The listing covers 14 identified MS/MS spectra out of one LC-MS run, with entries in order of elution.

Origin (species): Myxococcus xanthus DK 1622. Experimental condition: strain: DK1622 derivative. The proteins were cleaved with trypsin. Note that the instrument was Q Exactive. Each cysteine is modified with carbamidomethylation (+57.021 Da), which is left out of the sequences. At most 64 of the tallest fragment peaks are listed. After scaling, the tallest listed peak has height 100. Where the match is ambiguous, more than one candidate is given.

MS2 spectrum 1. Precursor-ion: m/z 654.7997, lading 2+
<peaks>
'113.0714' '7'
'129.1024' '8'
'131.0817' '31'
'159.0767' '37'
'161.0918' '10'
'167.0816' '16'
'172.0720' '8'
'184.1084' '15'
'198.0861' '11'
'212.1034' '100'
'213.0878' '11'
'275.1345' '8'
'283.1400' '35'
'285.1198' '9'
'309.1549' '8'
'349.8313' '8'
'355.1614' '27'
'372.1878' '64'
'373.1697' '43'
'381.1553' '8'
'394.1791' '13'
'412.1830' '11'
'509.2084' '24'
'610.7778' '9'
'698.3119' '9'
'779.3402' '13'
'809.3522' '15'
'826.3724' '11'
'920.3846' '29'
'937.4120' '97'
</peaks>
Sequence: ASGNVDHQQPNAA (90%)
Formula: C52H81N19O21
Peak annotations:
131.0817	a2
159.0767	b2
161.0918	y2
172.0720	int(GN)
184.1084	int(PN-28)
198.0861	b3-18
212.1034	int(PN)
275.1345	y3
283.1400	int(PNA)
355.1614	y4-17
372.1878	y4
412.1830	b5-17
509.2084	int(DHQQ)
809.3522	b8
920.3846	b9-17
937.4120	b9

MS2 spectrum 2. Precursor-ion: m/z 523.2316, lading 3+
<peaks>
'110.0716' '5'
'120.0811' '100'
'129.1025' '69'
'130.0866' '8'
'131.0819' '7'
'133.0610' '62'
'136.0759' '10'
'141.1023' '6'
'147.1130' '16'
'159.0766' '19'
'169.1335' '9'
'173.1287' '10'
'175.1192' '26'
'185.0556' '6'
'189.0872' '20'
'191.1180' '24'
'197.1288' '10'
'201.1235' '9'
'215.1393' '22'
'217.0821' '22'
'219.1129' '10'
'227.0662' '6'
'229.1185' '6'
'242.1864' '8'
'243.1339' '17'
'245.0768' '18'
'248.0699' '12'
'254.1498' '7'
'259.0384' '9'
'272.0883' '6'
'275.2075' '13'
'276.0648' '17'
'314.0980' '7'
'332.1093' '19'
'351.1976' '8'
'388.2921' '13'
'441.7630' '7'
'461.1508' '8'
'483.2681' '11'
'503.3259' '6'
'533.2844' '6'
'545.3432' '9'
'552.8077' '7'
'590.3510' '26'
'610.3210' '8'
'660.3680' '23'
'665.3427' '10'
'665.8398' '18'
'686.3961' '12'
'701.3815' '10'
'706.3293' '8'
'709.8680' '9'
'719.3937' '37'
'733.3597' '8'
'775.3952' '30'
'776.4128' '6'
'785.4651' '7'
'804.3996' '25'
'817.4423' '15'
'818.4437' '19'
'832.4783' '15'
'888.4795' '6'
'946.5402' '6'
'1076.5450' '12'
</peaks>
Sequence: DCSEDEIESDLKK (99%)
Formula: C62H102N16O29S
Peak annotations:
129.1025	y1-18
130.0866	y1-17
147.1130	y1
248.0699	a2
275.2075	y2
276.0648	b2
351.1976	y6-18^2
388.2921	y3
590.3510	y5
701.3815	y6-18
719.3937	y6
832.4783	y7
1076.5450	y9

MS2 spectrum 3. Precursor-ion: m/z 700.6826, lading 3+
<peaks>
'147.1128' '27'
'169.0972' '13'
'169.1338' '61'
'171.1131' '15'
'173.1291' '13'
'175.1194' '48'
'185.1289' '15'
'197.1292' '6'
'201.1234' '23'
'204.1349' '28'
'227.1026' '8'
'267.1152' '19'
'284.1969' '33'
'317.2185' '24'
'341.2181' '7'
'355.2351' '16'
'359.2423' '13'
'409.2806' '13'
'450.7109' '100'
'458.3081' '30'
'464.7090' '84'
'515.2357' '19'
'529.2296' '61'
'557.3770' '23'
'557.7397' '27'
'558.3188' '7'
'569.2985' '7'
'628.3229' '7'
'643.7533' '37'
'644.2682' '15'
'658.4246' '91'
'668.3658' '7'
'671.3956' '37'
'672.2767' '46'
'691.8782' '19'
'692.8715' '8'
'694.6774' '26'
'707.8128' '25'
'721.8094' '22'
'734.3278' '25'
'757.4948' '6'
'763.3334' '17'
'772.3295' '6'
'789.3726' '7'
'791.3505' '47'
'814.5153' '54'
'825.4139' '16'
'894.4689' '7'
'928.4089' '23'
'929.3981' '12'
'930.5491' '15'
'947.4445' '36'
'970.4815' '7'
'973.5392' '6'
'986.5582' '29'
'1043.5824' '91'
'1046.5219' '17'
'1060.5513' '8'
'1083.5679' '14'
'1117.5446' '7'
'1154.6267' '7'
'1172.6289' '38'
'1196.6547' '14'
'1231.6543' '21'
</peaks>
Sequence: MYRPGEGHEGGDGVTVVALR (99%)
Formula: C89H142N28O29S
Peak annotations:
171.1131	int(VA)
173.1291	int(VT-28)
175.1194	y1
185.1289	int(AL)
201.1234	int(VT)
267.1152	a2
284.1969	int(VAL)
359.2423	y3
458.3081	y4
464.7090	b8^2
529.2296	b9^2
557.3770	y5
557.7397	b10^2
658.4246	y6
672.2767	b13^2
694.6774	precursor-18^3
721.8094	b14^2
734.3278	b6
757.4948	y7
763.3334	b15-18^2
772.3295	b15^2
791.3505	b7
814.5153	y8
825.4139	y17^2
894.4689	y18-18^2
928.4089	b8
986.5582	y10
1043.5824	y11
1154.6267	y12-18
1172.6289	y12

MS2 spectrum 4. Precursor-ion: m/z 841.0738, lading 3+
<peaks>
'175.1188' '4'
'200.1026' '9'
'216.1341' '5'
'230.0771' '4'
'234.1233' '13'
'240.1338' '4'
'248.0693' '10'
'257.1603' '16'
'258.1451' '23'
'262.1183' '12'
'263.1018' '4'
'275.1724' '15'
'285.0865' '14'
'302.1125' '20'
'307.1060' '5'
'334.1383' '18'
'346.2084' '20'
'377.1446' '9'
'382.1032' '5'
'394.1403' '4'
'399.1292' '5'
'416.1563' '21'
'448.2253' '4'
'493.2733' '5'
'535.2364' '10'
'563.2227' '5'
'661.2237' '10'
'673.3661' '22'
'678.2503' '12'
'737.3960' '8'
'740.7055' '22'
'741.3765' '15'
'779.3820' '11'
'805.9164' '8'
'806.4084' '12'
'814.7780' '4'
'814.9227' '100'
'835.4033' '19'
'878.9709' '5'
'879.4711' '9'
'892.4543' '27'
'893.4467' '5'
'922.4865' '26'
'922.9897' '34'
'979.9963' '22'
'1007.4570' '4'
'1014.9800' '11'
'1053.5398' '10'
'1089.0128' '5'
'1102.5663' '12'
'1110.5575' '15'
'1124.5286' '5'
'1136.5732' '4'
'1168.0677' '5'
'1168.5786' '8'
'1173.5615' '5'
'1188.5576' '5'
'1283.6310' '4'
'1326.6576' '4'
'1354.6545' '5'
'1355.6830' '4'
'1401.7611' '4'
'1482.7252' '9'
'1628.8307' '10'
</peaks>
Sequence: WDNFDSKPGESRPIPGSSAFAQK (99%)
Formula: C112H165N31O36
Peak annotations:
200.1026	int(AQ)
216.1341	int(SK)
230.0771	int(DN)
234.1233	int(NF-28)
257.1603	y2-18
258.1451	y2-17
262.1183	int(NF)
263.1018	int(FD)
275.1724	y2
302.1125	b2
346.2084	y3
377.1446	int(DNF)
399.1292	b3-17
416.1563	b3
493.2733	y4
563.2227	b4
661.2237	b5-17
673.3661	y13^2
678.2503	b5
740.7055	y21^3
805.9164	y16-18^2
806.4084	y16-17^2
814.9227	y16^2
835.4033	precursor-17^3
878.9709	y17^2
879.4711	y17^2 M+1
892.4543	y9
922.4865	y18^2
922.9897	y18^2 M+1
979.9963	y19^2
1014.9800	b19^2
1053.5398	y20^2
1110.5575	y21^2
1168.0677	y22^2
1168.5786	y22^2 M+1
1628.8307	y16

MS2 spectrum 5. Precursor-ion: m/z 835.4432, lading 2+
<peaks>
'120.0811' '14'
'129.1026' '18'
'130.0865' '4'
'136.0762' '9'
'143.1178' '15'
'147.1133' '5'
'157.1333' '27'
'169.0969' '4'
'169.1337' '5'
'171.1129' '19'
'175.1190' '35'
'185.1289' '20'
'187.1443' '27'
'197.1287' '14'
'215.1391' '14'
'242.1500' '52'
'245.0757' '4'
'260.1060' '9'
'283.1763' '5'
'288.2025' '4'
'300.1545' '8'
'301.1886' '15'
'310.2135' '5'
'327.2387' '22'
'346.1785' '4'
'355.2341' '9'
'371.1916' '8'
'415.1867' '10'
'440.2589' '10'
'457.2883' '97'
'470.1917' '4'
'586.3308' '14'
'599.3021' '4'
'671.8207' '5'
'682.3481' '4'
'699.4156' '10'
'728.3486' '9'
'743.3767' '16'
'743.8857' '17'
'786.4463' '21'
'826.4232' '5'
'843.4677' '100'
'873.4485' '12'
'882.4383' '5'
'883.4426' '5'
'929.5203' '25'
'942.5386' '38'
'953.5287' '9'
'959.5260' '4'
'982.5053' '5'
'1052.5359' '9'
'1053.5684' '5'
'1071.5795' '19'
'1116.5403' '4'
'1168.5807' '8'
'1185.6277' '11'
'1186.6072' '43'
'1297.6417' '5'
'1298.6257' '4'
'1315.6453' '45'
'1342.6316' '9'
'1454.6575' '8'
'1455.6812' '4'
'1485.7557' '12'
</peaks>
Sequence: ALGLEDEVGSLEPGKR (99%)
Formula: C71H120N20O26
Peak annotations:
143.1178	int(LG-28)
157.1333	a2
171.1129	int(LG)
175.1190	y1
185.1289	b2
242.1500	b3
245.0757	int(ED)
283.1763	int(PGK)
300.1545	int(GLE)
327.2387	a4
355.2341	b4
440.2589	y4-17
457.2883	y4
586.3308	y5
599.3021	b6
699.4156	y6
728.3486	b7
743.3767	y14^2
786.4463	y7
843.4677	y8
942.5386	y9
1053.5684	y10-18
1071.5795	y10
1186.6072	y11
1297.6417	y12-18
1298.6257	y12-17
1315.6453	y12
1485.7557	y14

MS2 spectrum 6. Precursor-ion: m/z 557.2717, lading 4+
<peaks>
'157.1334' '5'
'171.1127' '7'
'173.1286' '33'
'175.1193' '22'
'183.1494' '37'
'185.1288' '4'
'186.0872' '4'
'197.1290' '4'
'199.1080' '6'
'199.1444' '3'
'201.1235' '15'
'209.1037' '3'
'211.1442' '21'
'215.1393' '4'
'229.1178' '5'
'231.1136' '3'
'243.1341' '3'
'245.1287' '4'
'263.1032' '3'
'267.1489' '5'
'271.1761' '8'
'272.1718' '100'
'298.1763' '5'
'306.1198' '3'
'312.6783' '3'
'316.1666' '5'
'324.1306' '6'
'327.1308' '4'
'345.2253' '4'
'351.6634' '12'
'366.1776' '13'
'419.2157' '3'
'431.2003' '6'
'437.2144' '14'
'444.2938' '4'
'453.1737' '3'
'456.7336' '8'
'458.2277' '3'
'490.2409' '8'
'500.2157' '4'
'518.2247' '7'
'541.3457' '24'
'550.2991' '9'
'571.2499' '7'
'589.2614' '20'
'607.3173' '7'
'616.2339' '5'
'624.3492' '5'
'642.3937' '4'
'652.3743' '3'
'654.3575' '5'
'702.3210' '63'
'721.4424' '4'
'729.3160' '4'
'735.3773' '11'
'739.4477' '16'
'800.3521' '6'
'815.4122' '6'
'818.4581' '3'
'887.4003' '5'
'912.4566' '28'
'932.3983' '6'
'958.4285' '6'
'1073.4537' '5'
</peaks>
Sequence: DLHALGQFDGTALYEHADPR (99%)
Formula: C98H144N28O32
Peak annotations:
175.1193	y1
201.1235	a2
229.1178	b2
272.1718	y2
324.1306	int(HAD)
366.1776	b3
437.2144	b4
453.1737	int(EHAD)
490.2409	b9-18^2
550.2991	b5
607.3173	b6
735.3773	b7
887.4003	y7

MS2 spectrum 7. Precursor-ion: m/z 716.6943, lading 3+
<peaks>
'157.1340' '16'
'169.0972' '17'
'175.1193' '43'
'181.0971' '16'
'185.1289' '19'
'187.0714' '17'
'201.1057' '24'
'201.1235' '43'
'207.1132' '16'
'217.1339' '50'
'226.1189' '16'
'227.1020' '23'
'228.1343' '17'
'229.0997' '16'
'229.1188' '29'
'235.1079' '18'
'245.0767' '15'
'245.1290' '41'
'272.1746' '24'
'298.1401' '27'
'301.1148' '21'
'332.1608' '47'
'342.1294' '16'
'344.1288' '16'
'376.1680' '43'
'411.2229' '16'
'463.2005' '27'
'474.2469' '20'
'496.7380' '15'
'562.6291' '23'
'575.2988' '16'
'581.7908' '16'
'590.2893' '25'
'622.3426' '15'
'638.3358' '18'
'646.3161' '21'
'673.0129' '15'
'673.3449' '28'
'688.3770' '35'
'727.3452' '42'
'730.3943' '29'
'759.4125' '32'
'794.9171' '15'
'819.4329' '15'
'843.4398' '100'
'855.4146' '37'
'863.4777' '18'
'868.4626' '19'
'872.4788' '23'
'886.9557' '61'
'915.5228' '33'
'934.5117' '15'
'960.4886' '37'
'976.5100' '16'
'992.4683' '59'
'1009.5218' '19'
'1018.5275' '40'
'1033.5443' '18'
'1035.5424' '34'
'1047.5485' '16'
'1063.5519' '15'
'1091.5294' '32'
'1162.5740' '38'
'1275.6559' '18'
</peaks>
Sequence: MPFSPEALLAVHQHSSGSPR (99%)
Formula: C94H146N28O28S
Peak annotations:
157.1340	int(AL-28)
175.1193	y1
185.1289	int(AL)
201.1057	a2
207.1132	int(FS-28)
217.1339	int(PF-28)
227.1020	int(PE)
229.0997	b2
235.1079	int(FS)
245.1290	int(PF)
272.1746	y2
298.1401	int(PEA)
332.1608	int(PFS)
376.1680	b3
411.2229	int(PEAL)
463.2005	b4
496.7380	y9^2
581.7908	y11^2
590.2893	y6
638.3358	y12^2
673.0129	y19^3
673.3449	y19^3 M+1
727.3452	y7
730.3943	y14^2
794.9171	y15^2
843.4398	y16^2
855.4146	y8
886.9557	y17^2
960.4886	y18^2
992.4683	y9
1091.5294	y10
1162.5740	y11
1275.6559	y12

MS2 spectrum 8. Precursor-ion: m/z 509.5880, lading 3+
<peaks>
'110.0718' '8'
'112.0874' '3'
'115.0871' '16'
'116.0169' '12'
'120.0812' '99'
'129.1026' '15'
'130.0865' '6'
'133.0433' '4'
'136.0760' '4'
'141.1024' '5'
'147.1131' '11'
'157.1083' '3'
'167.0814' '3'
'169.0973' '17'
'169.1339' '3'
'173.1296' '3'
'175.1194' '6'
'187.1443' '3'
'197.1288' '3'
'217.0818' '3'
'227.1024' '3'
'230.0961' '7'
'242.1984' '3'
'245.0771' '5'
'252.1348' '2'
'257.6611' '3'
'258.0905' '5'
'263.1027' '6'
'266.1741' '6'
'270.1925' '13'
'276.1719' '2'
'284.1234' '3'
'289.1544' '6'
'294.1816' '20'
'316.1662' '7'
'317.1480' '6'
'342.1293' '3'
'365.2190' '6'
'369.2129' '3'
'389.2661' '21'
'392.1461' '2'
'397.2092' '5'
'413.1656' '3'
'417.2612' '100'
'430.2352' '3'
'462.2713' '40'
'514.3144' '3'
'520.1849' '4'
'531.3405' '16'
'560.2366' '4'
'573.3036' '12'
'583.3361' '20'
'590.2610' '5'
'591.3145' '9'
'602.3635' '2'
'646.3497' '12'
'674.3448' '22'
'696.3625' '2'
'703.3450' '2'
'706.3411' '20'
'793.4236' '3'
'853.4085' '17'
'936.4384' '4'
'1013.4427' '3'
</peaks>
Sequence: RLFPCFDEPAFK (99%)
Formula: C72H103N17O18S
Peak annotations:
112.0874	imm(R-17)
120.0812	imm(F)
129.1026	y1-18
130.0865	y1-17
133.0433	imm(C(cam))
141.1024	int(PA-28)
147.1131	y1
169.0973	int(PA)
217.0818	int(DE-28)
227.1024	int(EP)
230.0961	int(PC-28)
242.1984	a2
245.0771	int(DE)
257.6611	b4^2
258.0905	int(PC)
263.1027	int(FD)
270.1925	b2
276.1719	y2-18
294.1816	y2
316.1662	int(PAF)
342.1293	int(DEP)
365.2190	y3
389.2661	a3
392.1461	int(FDE)
413.1656	int(DEPA)
417.2612	b3
462.2713	y4
514.3144	b4
520.1849	int(PCFD)
573.3036	y5-18
591.3145	y5
646.3497	a5
674.3448	b5
706.3411	y6
853.4085	y7
936.4384	b7
1013.4427	y8

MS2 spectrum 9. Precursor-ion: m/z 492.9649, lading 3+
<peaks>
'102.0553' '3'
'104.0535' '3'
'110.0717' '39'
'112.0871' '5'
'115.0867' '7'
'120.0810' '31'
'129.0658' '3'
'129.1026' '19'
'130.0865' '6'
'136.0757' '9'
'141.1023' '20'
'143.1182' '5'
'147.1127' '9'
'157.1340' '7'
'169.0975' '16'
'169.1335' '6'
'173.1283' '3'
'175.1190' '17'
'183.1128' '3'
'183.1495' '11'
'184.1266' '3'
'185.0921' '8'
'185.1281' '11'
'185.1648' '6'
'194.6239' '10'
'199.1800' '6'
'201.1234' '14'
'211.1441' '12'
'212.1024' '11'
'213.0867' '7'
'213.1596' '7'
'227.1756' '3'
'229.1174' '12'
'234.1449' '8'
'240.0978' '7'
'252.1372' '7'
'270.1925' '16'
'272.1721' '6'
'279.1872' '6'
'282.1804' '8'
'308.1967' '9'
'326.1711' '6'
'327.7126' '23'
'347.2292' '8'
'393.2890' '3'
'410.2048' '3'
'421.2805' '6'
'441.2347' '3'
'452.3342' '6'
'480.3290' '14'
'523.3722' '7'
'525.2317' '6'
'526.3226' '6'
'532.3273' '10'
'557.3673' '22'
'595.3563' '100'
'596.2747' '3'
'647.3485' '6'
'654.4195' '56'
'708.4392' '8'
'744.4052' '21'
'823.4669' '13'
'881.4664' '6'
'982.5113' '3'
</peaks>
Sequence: RLPLDIDPPIISK (99%)
Formula: C68H117N17O19
Peak annotations:
112.0871	imm(R-17)
129.1026	y1-18
130.0865	y1-17
147.1127	y1
173.1283	int(IS-28)
175.1190	b3-18^2
183.1128	int(IS-18)
183.1495	int(LP-28)
184.1266	b3^2
185.0921	int(DP-28)
199.1800	int(II-28)
201.1234	int(IS)
211.1441	int(LP)
213.0867	int(DP)
227.1756	int(II)
229.1174	int(LD)
234.1449	y2
270.1925	b2
279.1872	y5^2
308.1967	int(PPI)
326.1711	int(PLD)
327.7126	y6^2
347.2292	y3
421.2805	int(PPII)
452.3342	a4
480.3290	b4
557.3673	y5
595.3563	b5
654.4195	y6
708.4392	b6
823.4669	b7

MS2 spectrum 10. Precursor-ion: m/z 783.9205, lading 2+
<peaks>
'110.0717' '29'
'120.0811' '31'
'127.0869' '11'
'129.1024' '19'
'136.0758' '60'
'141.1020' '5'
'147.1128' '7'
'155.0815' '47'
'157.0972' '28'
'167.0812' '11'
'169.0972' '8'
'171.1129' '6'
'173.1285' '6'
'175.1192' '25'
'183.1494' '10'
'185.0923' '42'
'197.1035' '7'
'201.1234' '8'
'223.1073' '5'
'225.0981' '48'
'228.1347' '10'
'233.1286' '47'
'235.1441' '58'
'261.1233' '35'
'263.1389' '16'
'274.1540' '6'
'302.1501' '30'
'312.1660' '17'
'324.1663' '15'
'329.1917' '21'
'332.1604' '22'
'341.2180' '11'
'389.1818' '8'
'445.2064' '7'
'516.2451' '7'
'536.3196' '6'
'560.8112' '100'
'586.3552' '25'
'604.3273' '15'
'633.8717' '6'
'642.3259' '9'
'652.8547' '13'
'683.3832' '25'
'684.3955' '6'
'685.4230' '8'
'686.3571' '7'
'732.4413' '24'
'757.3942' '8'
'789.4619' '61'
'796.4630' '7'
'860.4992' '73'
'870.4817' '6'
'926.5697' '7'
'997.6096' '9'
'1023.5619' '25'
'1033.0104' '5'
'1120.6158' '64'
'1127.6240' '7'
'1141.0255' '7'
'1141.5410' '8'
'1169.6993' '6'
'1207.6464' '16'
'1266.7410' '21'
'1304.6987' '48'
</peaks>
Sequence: YVPSPYAGPVTLFR (99%)
Formula: C76H111N17O19
Peak annotations:
120.0811	imm(F)
127.0869	int(GP-28)
136.0758	imm(Y)
155.0815	int(GP)
157.0972	int(PS-28)
167.0812	int(PS-18)
173.1285	int(VT-28)
175.1192	y1
185.0923	int(PS)
201.1234	int(VT)
233.1286	int(PY-28)
235.1441	a2
261.1233	int(PY)
263.1389	b2
332.1604	int(PYA)
389.1818	int(PYAG)
445.2064	int(PSPY)
516.2451	int(PSPYA)
536.3196	y4
560.8112	y10^2
604.3273	y11^2
652.8547	y12^2
732.4413	y6
789.4619	y7
860.4992	y8
1023.5619	y9
1120.6158	y10
1207.6464	y11
1304.6987	y12

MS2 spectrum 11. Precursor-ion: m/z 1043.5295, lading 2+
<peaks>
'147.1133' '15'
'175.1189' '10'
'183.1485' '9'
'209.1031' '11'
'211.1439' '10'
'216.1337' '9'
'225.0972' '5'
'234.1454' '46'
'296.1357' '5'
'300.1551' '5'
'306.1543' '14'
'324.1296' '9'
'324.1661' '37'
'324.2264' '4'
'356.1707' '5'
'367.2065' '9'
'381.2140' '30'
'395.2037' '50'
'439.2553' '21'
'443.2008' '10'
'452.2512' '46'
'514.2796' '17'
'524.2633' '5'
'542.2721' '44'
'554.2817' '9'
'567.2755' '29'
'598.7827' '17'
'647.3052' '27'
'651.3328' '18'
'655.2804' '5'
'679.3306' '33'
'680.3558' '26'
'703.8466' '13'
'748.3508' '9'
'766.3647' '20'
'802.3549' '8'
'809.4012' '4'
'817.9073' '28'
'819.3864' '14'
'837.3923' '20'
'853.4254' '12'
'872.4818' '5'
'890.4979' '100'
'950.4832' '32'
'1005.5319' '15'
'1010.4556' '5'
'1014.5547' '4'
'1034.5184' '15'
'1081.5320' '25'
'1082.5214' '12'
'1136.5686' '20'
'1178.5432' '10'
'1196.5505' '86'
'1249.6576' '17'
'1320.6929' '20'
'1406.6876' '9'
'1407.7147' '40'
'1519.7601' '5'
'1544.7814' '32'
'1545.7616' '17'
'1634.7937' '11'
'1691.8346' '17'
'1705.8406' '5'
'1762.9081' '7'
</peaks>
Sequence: VSHAFHSALMDPILDAFSK (99%)
Formula: C95H144N24O27S
Peak annotations:
147.1133	y1
183.1485	int(PI-28)
209.1031	int(HA)
211.1439	int(PI)
216.1337	y2-18
225.0972	int(SH)
234.1454	y2
296.1357	int(SHA)
300.1551	int(LDA)
306.1543	b3-18
324.1661	b3
324.2264	int(PIL)
356.1707	int(HAF)
367.2065	a4
381.2140	y3
395.2037	b4
439.2553	int(DPIL)
443.2008	int(SHAF)
452.2512	y4
514.2796	a5
524.2633	b5-18
542.2721	b5
567.2755	y5
598.7827	b11^2
647.3052	b12^2
651.3328	a6
679.3306	b6
680.3558	y6
703.8466	b13^2
748.3508	b7-18
766.3647	b7
809.4012	a8
817.9073	b15^2
819.3864	b8-18
837.3923	b8
853.4254	b16^2
872.4818	y8-18
890.4979	y8
950.4832	b9
1005.5319	y9
1034.5184	precursor-18^2
1081.5320	b10
1136.5686	y10
1178.5432	b11-18
1196.5505	b11
1249.6576	y11
1320.6929	y12
1406.6876	b13
1407.7147	y13
1519.7601	b14
1544.7814	y14
1634.7937	b15
1691.8346	y15
1705.8406	b16
1762.9081	y16

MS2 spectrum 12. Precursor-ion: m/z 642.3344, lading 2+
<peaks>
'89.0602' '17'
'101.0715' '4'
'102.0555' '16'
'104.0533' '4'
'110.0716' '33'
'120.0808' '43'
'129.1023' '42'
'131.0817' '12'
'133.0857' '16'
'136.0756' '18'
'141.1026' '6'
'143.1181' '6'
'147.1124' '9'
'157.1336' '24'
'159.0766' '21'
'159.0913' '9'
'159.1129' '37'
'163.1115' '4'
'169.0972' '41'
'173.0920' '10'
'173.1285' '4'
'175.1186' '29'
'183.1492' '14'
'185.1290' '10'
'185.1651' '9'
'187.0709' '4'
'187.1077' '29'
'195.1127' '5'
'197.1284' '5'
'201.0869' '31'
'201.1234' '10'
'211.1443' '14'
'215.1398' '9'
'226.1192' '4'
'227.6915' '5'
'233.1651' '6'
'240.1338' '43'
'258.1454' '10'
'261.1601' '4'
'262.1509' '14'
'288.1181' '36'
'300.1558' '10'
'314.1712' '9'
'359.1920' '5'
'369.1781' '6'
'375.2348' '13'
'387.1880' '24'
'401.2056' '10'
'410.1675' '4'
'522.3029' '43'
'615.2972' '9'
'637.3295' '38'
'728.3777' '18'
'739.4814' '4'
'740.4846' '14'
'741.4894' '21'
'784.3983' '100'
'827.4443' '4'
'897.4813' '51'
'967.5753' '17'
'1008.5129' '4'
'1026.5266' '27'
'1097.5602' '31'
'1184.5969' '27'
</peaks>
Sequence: VSAEIFDFLSR (99%)
Formula: C59H90N14O18
Peak annotations:
102.0555	imm(E)
120.0808	imm(F)
131.0817	int(SA-28)
159.0766	int(SA)
159.1129	a2
169.0972	b2-18
173.0920	int(AE-28)
173.1285	int(LS-28)
175.1186	y1
187.1077	b2
201.0869	int(AE)
201.1234	int(LS)
233.1651	int(IF-28)
240.1338	b3-18
258.1454	b3
261.1601	int(IF)
262.1509	y2
288.1181	int(SAE)
314.1712	int(AEI)
359.1920	a4
369.1781	b4-18
375.2348	y3
387.1880	b4
401.2056	int(SAEI)
410.1675	int(FDF)
522.3029	y4
637.3295	y5
784.3983	y6
897.4813	y7
1008.5129	y8-18
1026.5266	y8
1097.5602	y9
1184.5969	y10

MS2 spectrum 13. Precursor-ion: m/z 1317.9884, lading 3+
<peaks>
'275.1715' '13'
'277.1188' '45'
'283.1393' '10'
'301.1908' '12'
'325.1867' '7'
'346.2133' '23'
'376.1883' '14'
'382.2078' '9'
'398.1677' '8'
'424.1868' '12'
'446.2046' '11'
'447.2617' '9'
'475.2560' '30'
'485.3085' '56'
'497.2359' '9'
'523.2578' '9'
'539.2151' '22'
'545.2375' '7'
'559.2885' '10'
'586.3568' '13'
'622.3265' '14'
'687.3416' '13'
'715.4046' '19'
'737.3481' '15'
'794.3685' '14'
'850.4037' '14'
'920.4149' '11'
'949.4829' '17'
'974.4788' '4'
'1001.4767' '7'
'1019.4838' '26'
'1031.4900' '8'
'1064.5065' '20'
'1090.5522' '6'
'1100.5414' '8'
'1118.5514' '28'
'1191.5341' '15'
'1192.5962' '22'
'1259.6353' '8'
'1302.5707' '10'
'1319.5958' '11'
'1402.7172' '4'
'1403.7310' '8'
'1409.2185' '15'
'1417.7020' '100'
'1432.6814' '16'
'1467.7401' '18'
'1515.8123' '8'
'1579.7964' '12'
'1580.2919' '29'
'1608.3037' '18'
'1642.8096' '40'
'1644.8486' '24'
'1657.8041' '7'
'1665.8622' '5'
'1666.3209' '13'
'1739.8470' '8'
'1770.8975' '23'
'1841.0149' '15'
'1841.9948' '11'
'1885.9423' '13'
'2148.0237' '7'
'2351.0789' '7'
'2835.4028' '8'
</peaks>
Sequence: VVFEFDGPQVPGYQLQYVDKPIIQCGSGDETPLAGK (99%)
Formula: C179H271N43O56S
Peak annotations:
275.1715	y3
277.1188	int(FE)
283.1393	int(GPQ)
325.1867	int(PQV)
346.2133	b3
376.1883	int(VFE)
382.2078	int(GPQV)
398.1677	int(DGPQ)
424.1868	int(FEF)
446.2046	int(PGYQ)
447.2617	a4
475.2560	b4
485.3085	y5
523.2578	int(VFEF)
539.2151	int(FEFD)
559.2885	int(PGYQL)
586.3568	y6
622.3265	b5
687.3416	int(PGYQLQ)
715.4046	y7
737.3481	b6
794.3685	b7
974.4788	y10
1001.4767	b9-18
1019.4838	b9
1031.4900	y11
1090.5522	a10
1100.5414	b10-18
1118.5514	b10
1191.5341	y12
1302.5707	y13-17
1319.5958	y13
1417.7020	y26^2
1432.6814	y14
1579.7964	y29^2
1580.2919	y29^2 M+1
1608.3037	y30^2
1642.8096	y16
1770.8975	y17
1885.9423	y18

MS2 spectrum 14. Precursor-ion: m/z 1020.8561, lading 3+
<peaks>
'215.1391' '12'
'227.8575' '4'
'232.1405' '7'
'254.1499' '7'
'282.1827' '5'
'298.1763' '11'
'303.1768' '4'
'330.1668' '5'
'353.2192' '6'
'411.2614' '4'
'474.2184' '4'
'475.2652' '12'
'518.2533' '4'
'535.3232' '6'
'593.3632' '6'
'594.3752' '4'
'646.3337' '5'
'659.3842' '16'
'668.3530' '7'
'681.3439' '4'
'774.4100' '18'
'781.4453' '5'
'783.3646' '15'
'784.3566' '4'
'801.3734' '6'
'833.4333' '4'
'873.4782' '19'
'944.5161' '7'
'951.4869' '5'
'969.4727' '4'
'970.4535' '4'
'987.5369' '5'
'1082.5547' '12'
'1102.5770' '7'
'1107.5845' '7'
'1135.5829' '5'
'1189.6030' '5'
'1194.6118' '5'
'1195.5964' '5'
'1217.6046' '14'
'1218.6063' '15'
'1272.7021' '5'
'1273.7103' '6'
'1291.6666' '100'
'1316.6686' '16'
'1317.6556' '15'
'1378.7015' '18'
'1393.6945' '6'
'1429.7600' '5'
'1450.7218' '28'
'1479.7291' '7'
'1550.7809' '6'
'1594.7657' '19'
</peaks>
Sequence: GQGDAATSLPAIAVTLDTSPSYAVDALTAAGR (99%)
Formula: C131H214N36O48
Peak annotations:
215.1391	int(TL)
232.1405	y2
282.1827	int(LPA)
298.1763	int(SLP)
303.1768	y3
330.1668	int(TLD)
353.2192	int(PAIA)
475.2652	y5
646.3337	y13^2
659.3842	y7
681.3439	y14-17^2
774.4100	y8
783.3646	b9-18
784.3566	b9-17
801.3734	b9
873.4782	y9
944.5161	y10
969.4727	b11
1082.5547	b12
1107.5845	y11
1135.5829	b13-18
1194.6118	y12
1291.6666	y13
1378.7015	y14
1479.7291	y15
1594.7657	y16